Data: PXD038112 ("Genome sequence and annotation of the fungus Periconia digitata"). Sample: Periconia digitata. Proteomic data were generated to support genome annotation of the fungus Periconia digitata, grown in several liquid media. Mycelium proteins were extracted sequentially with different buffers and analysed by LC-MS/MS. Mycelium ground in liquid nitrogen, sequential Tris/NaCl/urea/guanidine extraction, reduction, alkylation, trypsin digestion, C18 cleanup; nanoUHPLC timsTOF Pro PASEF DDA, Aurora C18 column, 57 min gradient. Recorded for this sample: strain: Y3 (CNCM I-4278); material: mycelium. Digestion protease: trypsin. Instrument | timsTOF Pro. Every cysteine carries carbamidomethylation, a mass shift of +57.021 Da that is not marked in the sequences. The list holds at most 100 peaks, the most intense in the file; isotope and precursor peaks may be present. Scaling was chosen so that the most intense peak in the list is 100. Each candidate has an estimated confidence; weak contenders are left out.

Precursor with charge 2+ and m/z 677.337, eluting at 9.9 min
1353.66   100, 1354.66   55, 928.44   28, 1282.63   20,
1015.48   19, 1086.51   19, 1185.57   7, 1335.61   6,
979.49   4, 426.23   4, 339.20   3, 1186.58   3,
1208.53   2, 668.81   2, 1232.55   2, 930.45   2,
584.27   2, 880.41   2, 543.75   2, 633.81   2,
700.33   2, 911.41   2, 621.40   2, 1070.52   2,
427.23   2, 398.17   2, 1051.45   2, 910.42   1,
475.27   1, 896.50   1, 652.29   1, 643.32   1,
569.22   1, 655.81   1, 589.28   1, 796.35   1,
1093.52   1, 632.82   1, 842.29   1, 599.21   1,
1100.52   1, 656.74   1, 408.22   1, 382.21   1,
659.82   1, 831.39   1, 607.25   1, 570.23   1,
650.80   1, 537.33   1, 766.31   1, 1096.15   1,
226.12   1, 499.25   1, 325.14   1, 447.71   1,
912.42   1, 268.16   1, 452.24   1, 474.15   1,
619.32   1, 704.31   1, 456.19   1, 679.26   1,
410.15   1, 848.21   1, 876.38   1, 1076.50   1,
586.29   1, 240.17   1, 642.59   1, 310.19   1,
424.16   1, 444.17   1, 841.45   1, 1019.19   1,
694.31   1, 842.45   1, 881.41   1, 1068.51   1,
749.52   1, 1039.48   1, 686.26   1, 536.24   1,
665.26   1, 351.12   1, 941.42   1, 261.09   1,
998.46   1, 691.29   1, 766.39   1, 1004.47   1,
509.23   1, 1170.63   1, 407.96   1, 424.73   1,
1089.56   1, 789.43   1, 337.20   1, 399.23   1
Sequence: APVASPNQDVNNK
Confidence in the match: almost certain, 99%
Mods: none; Share of listed intensity explained: 74%; Cleavages seen: 8 of 12; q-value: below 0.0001; Observed mass: 1352.659 Da; Residues the ladder does not order: N7-D9, V10-N11, N12-K13
Assignments: 831.39 is y7; 928.44 is y8 +P; 1015.48 is y9 +S; 1086.51 is y10 +A; 1185.57 is y11 +V; 1282.63 is y12 +P; 268.16 is b3 +APV; 426.23 is b5 +AS; 880.41 is b9; 1093.52 is b11 +VN; 911.41 is y8-NH3; 998.46 is y9-NH3; 632.82 is y12-H2O 2+; 408.22 is b5-H2O; 619.32 is b7-H2O; 1076.50 is b11-NH3; 240.17 is a3; 1353.66 is p; 452.24 is int. PVASP; 912.42 is y8-NH3 13C; 1186.58 is y11 13C; 1354.66 is p 13C